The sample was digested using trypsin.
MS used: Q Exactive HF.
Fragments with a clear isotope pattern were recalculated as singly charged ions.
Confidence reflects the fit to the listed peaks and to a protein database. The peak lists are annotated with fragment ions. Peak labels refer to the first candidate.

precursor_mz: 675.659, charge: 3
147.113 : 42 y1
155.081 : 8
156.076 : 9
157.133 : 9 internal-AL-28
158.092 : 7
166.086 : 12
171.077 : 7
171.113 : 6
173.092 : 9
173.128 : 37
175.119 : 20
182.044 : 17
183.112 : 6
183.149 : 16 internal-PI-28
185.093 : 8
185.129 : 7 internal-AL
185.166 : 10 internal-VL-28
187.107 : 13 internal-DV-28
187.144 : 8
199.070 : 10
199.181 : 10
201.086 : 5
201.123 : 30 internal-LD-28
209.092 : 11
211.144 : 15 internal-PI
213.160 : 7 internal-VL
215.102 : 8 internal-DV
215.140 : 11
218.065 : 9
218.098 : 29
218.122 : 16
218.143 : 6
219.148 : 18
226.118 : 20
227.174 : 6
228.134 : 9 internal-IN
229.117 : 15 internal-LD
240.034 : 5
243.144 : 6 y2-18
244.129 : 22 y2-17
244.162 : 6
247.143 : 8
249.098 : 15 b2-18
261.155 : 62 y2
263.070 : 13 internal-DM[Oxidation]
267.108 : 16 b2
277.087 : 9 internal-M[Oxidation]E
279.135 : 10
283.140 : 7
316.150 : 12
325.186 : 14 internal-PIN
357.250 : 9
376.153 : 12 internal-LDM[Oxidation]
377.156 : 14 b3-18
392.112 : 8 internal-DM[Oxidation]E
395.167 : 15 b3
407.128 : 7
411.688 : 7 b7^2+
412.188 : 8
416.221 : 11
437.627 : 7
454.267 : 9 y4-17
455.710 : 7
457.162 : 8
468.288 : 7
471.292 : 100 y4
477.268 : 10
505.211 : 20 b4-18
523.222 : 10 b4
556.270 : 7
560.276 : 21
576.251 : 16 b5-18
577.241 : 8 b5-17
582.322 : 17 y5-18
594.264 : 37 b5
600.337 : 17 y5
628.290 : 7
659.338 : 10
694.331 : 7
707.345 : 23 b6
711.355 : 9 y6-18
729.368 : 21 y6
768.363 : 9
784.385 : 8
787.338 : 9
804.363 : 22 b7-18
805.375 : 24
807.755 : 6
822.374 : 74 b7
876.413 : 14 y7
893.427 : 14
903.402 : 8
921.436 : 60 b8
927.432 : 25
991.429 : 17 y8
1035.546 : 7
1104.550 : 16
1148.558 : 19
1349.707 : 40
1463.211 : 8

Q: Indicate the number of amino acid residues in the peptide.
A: Residues: 17.

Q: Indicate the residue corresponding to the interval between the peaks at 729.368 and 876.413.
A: The peaks are 147.045 apart, matching methionine (M) with oxidation with residue mass 147.035.

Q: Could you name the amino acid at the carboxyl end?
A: It is lysine (K).

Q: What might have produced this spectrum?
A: EHQQALDVLDM[Oxidation]EEPINK
Estimated confidence: 99%

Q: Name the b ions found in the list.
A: b2, b3, b4, b5, b6, b7 and b8.